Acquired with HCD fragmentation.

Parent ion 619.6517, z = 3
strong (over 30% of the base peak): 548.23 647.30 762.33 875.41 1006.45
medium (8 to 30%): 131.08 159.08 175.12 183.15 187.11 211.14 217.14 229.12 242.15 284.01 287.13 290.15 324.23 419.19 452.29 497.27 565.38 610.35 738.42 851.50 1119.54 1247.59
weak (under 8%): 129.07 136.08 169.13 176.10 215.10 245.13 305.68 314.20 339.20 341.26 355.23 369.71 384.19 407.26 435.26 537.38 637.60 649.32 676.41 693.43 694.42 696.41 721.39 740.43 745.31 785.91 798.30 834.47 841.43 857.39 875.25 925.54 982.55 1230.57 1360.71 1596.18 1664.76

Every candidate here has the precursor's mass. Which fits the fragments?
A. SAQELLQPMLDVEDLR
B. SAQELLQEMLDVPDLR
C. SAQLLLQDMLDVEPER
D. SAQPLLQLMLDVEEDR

Answer: D
Series b and y, matched ions: 5 for A, 5 for B, 4 for C and 19 for D.

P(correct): 99%
Interpreted peaks:
- y1, 175.12
- y2, 290.15
- y3, 419.19
- y4, 548.23
- y5, 647.30
- y6, 762.33
- y7, 875.41
- y8, 1006.45
- y9, 1119.54
- y10, 1247.59
- y13++, 785.91
- b2, 159.08
- b3, 287.13
- b4, 384.19
- b5, 497.27
- b6, 610.35
- b7, 738.42
- b8, 851.50
- b9, 982.55
- y6-NH3, 745.31
- y7-H2O, 857.39
- y10-NH3, 1230.57
- y14-NH3++, 841.43
- b7-NH3, 721.39
- b8-NH3, 834.47
- a2, 131.08
- internal-PL-CO, 183.15
- internal-DV-CO, 187.11
- internal-PL, 211.14
- internal-DV, 215.10
- internal-LM-CO, 217.14
- internal-LD, 229.12
- internal-LQ, 242.15
- internal-LM, 245.13
- internal-PLL, 324.23
- internal-QPL, 339.20
- internal-LLQ, 355.23
- internal-QPLL, 452.29
- internal-PLLQLM, 696.41